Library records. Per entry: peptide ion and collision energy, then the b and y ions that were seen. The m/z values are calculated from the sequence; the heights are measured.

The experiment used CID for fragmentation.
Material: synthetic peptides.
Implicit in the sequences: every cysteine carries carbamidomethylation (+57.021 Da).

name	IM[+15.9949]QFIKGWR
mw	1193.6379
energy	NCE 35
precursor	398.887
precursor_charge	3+
Peak peak_mz I Ion
1 175.119 0.020 y1
2 181.103 0.020 y2(2+)
3 261.127 0.050 b2
4 273.661 0.060 y4(2+)
5 330.203 0.030 y5(2+)
6 361.198 0.030 y2
7 389.185 0.050 b3
8 418.220 0.230 y3
9 467.767 0.390 y7(2+)
10 536.254 0.070 b4
11 541.284 1.000 y8(2+)
12 546.315 0.110 y4
13 649.338 0.030 b5
14 659.399 0.020 y5
15 806.467 0.010 y6

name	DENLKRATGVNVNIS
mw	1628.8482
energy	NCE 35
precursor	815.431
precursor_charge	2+
Peak peak_mz I Ion
1 245.077 0.030 b2
2 333.177 0.020 y3
3 359.120 0.110 b3
4 414.222 0.010 b7(2+)
5 432.245 0.020 y4
6 472.204 0.090 b4
7 542.791 0.060 b10(2+)
8 546.288 0.040 y5
9 599.812 0.130 b11(2+)
10 600.299 0.130 b5
11 636.375 0.060 y12(2+)
12 645.357 0.030 y6
13 649.347 0.230 b12(2+)
14 693.397 0.130 y13(2+)
15 702.378 0.050 y7
16 706.368 0.990 b13(2+)
17 756.400 0.120 b6
18 757.918 0.570 y14(2+)
19 762.910 1.000 b14(2+)
20 803.426 0.020 y8
21 827.437 0.130 b7
22 874.463 0.010 y9
23 928.485 0.200 b8
24 985.506 0.080 b9
25 1030.564 0.160 y10
26 1084.575 0.470 b10
27 1158.659 0.070 y11
28 1198.617 0.120 b11
29 1271.743 0.010 y12
30 1297.686 0.140 b12
31 1411.729 0.020 b13

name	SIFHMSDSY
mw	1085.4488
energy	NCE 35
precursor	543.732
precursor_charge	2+
Peak peak_mz I Ion
1 182.081 0.390 y1
2 201.123 0.160 b2
3 269.113 0.240 y2
4 348.192 0.020 b3
5 384.140 0.070 y3
6 409.679 0.010 b7(2+)
7 443.674 0.100 y7(2+)
8 453.195 0.200 b8(2+)
9 471.172 0.040 y4
10 485.251 0.070 b4
11 500.216 0.010 y8(2+)
12 602.213 0.060 y5
13 616.291 0.070 b5
14 703.323 0.190 b6
15 739.272 0.060 y6
16 818.350 0.420 b7
17 886.340 0.700 y7
18 905.382 1.000 b8

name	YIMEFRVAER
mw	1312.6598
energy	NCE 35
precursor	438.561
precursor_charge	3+
Peak peak_mz I Ion
1 277.155 0.080 b2
2 389.222 0.040 y6(2+)
3 420.707 0.030 b6(2+)
4 453.743 0.050 y7(2+)
5 519.263 1.000 y8(2+)
6 575.805 0.060 y9(2+)

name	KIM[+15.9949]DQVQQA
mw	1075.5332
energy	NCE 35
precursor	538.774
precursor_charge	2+
Peak peak_mz I Ion
1 218.114 0.150 y2
2 346.172 0.110 y3
3 366.191 0.050 b6(2+)
4 389.222 0.130 b3
5 430.221 0.230 b7(2+)
6 445.241 0.060 y4
7 494.250 1.000 b8(2+)
8 504.249 0.040 b4
9 573.299 0.020 y5
10 632.307 0.120 b5
11 688.326 0.060 y6
12 731.376 0.440 b6
13 835.361 0.010 y7
14 859.434 0.540 b7

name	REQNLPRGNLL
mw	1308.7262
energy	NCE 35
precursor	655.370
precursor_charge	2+
Peak peak_mz I Ion
1 245.186 0.061 y2
2 286.151 0.151 b2
3 414.210 0.091 b3
4 447.749 0.485 b7(2+)
5 476.260 0.121 b8(2+)
6 528.253 0.273 b4
7 533.281 0.333 b9(2+)
8 572.352 0.121 y5
9 577.320 0.030 y10(2+)
10 589.823 0.818 b10(2+)
11 641.337 1.000 b5
12 669.404 0.333 y6
13 738.389 0.061 b6
14 782.488 0.212 y7
15 896.531 0.151 y8
16 1024.590 0.242 y9
17 1153.632 0.242 y10

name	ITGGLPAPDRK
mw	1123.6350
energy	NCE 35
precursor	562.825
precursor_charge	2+
Peak peak_mz I Ion
1 215.139 0.020 b2
2 303.214 0.100 y2
3 329.182 0.200 b4
4 342.195 0.030 y6(2+)
5 398.737 0.020 y7(2+)
6 442.266 0.190 b5
7 455.759 0.140 y9(2+)
8 506.283 0.100 y10(2+)
9 515.294 0.080 y4
10 539.319 0.010 b6
11 586.331 0.020 y5
12 610.356 0.030 b7
13 683.383 1.000 y6
14 796.468 0.020 y7
15 822.436 0.070 b9
16 853.489 0.020 y8
17 910.510 0.070 y9
18 978.537 0.020 b10

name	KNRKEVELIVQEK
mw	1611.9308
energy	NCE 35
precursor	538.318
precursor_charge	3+
Peak peak_mz I Ion
1 243.145 0.024 b2
2 264.174 0.073 b4(2+)
3 276.155 0.110 y2
4 308.687 0.012 y5(2+)
5 328.696 0.061 b5(2+)
6 365.229 0.061 y6(2+)
7 378.230 0.317 b6(2+)
8 399.246 0.073 b3
9 404.214 0.122 y3
10 429.750 0.012 y7(2+)
11 442.751 0.585 b7(2+)
12 479.284 0.037 y8(2+)
13 499.293 0.902 b8(2+)
14 503.282 0.671 y4
15 527.341 0.512 b4
16 555.835 0.390 b9(2+)
17 605.369 0.317 b10(2+)
18 607.853 0.037 y10(2+)
19 616.366 0.622 y5
20 656.384 0.073 b5
21 669.399 0.476 b11(2+)
22 685.904 0.085 y11(2+)
23 729.451 0.537 y6
24 733.920 0.756 b12(2+)
25 742.925 1.000 y12(2+)
26 755.452 0.085 b6
27 858.493 0.256 y7
28 884.495 0.049 b7
29 957.562 0.110 y8
30 997.579 0.037 b8
31 1086.604 0.024 y9
32 1110.663 0.037 b9
33 1209.731 0.024 b10

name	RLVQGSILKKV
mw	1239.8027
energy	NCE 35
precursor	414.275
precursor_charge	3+
Peak peak_mz I Ion
1 244.184 0.171 y4(2+)
2 246.181 0.343 y2
3 249.163 0.229 b4(2+)
4 270.192 0.143 b2
5 277.674 0.114 b5(2+)
6 300.726 0.257 y5(2+)
7 321.190 0.229 b6(2+)
8 344.242 0.229 y6(2+)
9 369.261 1.000 b3
10 372.753 0.257 y7(2+)
11 374.276 0.400 y3
12 487.360 1.000 y4
13 497.319 0.371 b4
14 498.322 0.114 b9(2+)
15 542.858 0.029 y10(2+)
16 554.341 0.628 b5
17 562.369 0.886 b10(2+)
18 600.444 0.428 y5
19 641.373 0.543 b6
20 687.476 0.086 y6
21 744.498 0.257 y7
22 754.457 0.257 b7
23 867.541 0.200 b8
24 995.636 0.086 b9

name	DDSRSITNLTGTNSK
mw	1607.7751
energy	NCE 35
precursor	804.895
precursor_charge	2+
Peak peak_mz I Ion
1 348.188 0.010 y3
2 360.698 0.010 y7(2+)
3 468.243 0.020 y9(2+)
4 474.194 0.020 b4
5 506.257 0.050 y5
6 561.226 0.030 b5
7 607.305 0.060 y6
8 631.305 0.010 b12(2+)
9 646.352 0.020 y12(2+)
10 674.310 0.040 b6
11 689.868 1.000 y13(2+)
12 720.389 0.030 y7
13 731.842 0.040 b14(2+)
14 747.381 0.170 y14(2+)
15 775.358 0.030 b7
16 834.432 0.030 y8
17 889.401 0.030 b8
18 935.479 0.030 y9
19 1002.485 0.060 b9
20 1048.563 0.010 y10
21 1103.533 0.060 b10
22 1135.595 0.030 y11
23 1160.554 0.020 b11
24 1261.602 0.020 b12
25 1375.645 0.030 b13
26 1462.677 0.040 b14

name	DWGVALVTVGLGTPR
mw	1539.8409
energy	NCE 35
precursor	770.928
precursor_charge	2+
Peak peak_mz I Ion
1 272.172 0.260 y2
2 302.114 0.010 b2
3 359.135 0.030 b3
4 373.219 0.770 y3
5 430.241 0.250 y4
6 458.203 0.050 b4
7 529.241 0.040 b5
8 543.325 0.190 y5
9 591.864 0.010 y12(2+)
10 600.346 0.410 y6
11 642.325 0.130 b6
12 699.415 0.110 y7
13 713.414 0.020 y14(2+)
14 741.393 0.260 b7
15 800.462 0.260 y8
16 842.441 0.100 b8
17 899.531 0.180 y9
18 941.509 0.220 b9
19 998.531 0.140 b10
20 1012.615 0.110 y10
21 1083.652 0.160 y11
22 1111.615 0.240 b11
23 1168.636 1.000 b12
24 1239.742 0.020 y13
25 1269.684 0.390 b13

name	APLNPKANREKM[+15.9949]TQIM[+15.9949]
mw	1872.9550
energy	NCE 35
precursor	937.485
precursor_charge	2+
Peak peak_mz I Ion
1 396.224 0.050 b4
2 739.876 0.150 y12(2+)
3 796.898 0.150 y13(2+)
4 798.420 0.350 b14(2+)
5 853.440 0.100 y14(2+)
6 854.962 1.000 b15(2+)
7 901.966 0.050 y15(2+)
8 1091.596 0.100 b10
9 1219.691 0.150 b11
10 1478.745 0.050 y12

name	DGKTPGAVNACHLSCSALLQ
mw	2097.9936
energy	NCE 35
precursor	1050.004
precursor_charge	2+
Peak peak_mz I Ion
1 402.198 0.050 b4
2 531.314 0.010 y5
3 627.310 0.020 b7
4 691.344 0.020 y6
5 726.378 0.050 b8
6 778.376 0.050 y7
7 828.367 0.020 b16(2+)
8 840.421 0.040 b9
9 849.409 0.070 y16(2+)
10 863.885 0.100 b17(2+)
11 891.460 0.090 y8
12 899.932 0.030 y17(2+)
13 911.458 0.220 b10
14 920.427 0.420 b18(2+)
15 963.980 0.040 y18(2+)
16 976.969 1.000 b19(2+)
17 992.491 0.360 y19(2+)
18 1028.519 0.080 y9
19 1071.489 0.020 b11
20 1188.550 0.040 y10
21 1208.548 0.040 b12
22 1259.587 0.030 y11
23 1321.632 0.100 b13
24 1373.630 0.090 y12
25 1408.664 0.030 b14
26 1472.698 0.040 y13
27 1543.736 0.010 y14
28 1568.694 0.020 b15
29 1600.757 0.010 y15
30 1655.726 0.010 b16
31 1697.810 0.170 y16
32 1726.764 0.020 b17
33 1798.857 0.010 y17